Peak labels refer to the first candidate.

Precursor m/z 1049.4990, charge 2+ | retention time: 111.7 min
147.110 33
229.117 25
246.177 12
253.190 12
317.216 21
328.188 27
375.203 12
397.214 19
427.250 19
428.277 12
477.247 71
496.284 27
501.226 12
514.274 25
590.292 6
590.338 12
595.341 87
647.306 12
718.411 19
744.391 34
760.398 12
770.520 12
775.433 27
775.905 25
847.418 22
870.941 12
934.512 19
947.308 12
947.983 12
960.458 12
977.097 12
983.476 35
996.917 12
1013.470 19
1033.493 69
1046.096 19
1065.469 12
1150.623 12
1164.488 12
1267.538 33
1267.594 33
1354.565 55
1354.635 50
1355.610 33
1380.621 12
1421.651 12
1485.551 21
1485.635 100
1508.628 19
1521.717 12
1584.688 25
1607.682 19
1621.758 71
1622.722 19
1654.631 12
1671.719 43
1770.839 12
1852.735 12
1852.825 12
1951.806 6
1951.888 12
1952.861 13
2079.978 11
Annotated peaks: 147.110 -> y1; 246.177 -> y2; 317.216 -> y3; 477.247 -> y4; 590.338 -> y5; 718.411 -> y6; 847.418 -> y7; 1033.493 -> y9; 1267.594 -> y11; 1354.565 -> y12; 1485.635 -> y13; 1584.688 -> y14; 1671.719 -> y15; 1770.839 -> y16; 229.117 -> b2; 328.188 -> b3; 427.250 -> b4; 514.274 -> b5; 744.391 -> b7; 1065.469 -> b10; 1380.621 -> b13; 1508.628 -> b14; 1621.758 -> b15; 1852.825 -> b17; 1951.888 -> b18; 983.476 -> y18-NH3(2+); 496.284 -> b5-H2O; 595.341 -> b6-H2O; 1952.861 -> b18 isotope
Proposed peptides:
- DIVVSVMSSM[+15.9949]GEEQIC[+57.0215]AVK [99%]
PTMs: oxidation on M10 and carbamidomethylation on C16
Molecular formula: C86H148N22O32S3
Matched intensity: 63%
Cleavages seen: 15 of 18
Residues the ladder does not order: D1-I2, S9-M10, G11-E12

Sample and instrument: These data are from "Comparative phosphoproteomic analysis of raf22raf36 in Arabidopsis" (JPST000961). The analysed material came from Arabidopsis thaliana. Protease for the digest: trypsin. Instrument used: TripleTOF 5600.